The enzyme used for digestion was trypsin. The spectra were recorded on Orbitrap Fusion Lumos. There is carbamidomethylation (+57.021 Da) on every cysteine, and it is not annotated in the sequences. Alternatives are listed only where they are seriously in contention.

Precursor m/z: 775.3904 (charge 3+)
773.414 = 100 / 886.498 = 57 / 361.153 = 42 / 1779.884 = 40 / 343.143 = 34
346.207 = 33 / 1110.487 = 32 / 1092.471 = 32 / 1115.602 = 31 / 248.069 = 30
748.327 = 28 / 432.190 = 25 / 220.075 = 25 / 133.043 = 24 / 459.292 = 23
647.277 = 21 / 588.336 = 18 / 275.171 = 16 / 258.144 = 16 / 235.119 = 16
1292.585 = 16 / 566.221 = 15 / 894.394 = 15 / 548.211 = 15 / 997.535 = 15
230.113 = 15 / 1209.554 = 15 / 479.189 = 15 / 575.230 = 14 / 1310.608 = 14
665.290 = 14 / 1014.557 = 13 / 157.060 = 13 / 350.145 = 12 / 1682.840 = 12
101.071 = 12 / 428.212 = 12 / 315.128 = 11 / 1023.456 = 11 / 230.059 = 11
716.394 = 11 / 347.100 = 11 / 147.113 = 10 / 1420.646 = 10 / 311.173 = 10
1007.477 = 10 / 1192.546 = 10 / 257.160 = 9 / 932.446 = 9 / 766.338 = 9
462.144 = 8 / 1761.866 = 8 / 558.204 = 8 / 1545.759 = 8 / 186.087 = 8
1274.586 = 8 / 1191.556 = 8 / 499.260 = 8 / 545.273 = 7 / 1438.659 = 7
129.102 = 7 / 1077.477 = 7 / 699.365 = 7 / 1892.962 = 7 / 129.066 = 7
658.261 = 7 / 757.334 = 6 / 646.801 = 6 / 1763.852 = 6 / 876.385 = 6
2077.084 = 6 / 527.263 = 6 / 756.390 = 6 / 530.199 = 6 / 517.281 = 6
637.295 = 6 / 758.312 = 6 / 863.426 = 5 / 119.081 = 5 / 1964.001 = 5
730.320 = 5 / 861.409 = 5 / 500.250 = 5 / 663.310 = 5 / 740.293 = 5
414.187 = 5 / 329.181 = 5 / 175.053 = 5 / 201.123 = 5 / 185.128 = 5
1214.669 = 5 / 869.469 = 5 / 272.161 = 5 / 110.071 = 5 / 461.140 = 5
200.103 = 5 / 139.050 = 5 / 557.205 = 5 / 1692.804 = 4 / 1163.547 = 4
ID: CSLALPHDESVTQLGQELAQK, confident
PTMs: only the fixed ones
Elemental formula: C98H162N28O35S
Theoretical neutral mass: 2323.1478 Da
Explained intensity: 75%
Measured neutral mass: 2323.149 Da
Residues whose order the peaks leave open: C1-S2, D8-E9
Fragment matches: 101.071 Imm-Q, 110.071 Imm-H, 129.102 y1-H2O, 133.043 a1, 147.113 y1, 185.128 int(LA), 186.087 int(GQ), 200.103 int(AQ), 201.123 int(SL), 220.075 a2, 230.059 b2-H2O, 230.113 int(TQ), 235.119 int(PH), 248.069 b2, 257.160 y2-H2O, 258.144 y2-NH3, 272.161 int(SLA), 275.171 y2, 315.128 int(GQE), 329.181 y3-NH3, 343.143 b3-H2O, 346.207 y3, 350.145 int(PHD), 361.153 b3, 428.212 int(LGQE), 432.190 b4, 459.292 y4, 479.189 int(PHDE), 517.281 a5, 527.263 b5-H2O, 545.273 b5, 566.221 int(PHDES), 588.336 y5, 646.801 b12-H2O^2, 665.290 int(PHDESV), 699.365 y6-NH3, 716.394 y6, 756.390 y7-NH3, 773.414 y7, 869.469 y8-NH3, 886.498 y8, 997.535 y9-NH3, 1014.557 y9, 1023.456 b9, 1092.471 b10-H2O, 1110.487 b10, 1115.602 y10, 1209.554 b11, 1214.669 y11, 1292.585 b12-H2O, 1310.608 b12, 1420.646 b13-H2O, 1438.659 b13, 1545.759 y14, 1682.840 y15, 1761.866 y16-H2O, 1779.884 y16, 1892.962 y17, 1964.001 y18, 2077.084 y19